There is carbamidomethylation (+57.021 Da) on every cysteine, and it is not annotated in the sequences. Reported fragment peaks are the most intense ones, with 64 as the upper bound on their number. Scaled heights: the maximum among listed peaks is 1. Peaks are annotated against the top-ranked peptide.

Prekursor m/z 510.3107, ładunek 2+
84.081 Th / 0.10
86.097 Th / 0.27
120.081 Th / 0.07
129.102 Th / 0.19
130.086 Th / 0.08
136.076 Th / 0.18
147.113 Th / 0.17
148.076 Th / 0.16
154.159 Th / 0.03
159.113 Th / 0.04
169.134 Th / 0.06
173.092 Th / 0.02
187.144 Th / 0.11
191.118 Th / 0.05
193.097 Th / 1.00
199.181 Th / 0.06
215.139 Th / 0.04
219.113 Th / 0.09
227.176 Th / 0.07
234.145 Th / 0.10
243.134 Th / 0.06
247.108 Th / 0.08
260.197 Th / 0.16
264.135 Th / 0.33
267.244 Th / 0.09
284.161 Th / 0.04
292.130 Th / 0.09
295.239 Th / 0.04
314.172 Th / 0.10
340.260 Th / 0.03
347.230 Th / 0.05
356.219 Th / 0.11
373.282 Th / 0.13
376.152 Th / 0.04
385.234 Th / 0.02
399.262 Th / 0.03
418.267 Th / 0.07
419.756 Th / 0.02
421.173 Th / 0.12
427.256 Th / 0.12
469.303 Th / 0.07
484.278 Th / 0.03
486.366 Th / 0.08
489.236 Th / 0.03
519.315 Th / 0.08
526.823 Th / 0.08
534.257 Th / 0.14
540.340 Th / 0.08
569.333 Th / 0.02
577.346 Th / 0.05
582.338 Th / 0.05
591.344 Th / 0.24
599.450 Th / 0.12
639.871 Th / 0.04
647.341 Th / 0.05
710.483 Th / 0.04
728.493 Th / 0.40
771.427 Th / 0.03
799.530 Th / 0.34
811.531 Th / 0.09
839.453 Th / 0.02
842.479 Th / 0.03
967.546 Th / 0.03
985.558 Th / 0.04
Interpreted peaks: 84.081: imm K-NH3, 86.097: imm L/I, 129.102: y1-H2O, 130.086: y1-NH3, 136.076: imm Y, 147.113: y1, 260.197: y2, 373.282: y3, 399.262: y7-NH3^2, 486.366: y4, 534.257: b4, 647.341: b5
Peptide call: (+42.01)-YLTNILIK
Confidence: 0.99
PTMs: acetylation on the N-terminus | Bonds covered: 4 of 7 | Stretches of unproven order: Y1-N4

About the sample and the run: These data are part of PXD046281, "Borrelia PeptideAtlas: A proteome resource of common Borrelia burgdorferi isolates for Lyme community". The material is from Borreliella burgdorferi. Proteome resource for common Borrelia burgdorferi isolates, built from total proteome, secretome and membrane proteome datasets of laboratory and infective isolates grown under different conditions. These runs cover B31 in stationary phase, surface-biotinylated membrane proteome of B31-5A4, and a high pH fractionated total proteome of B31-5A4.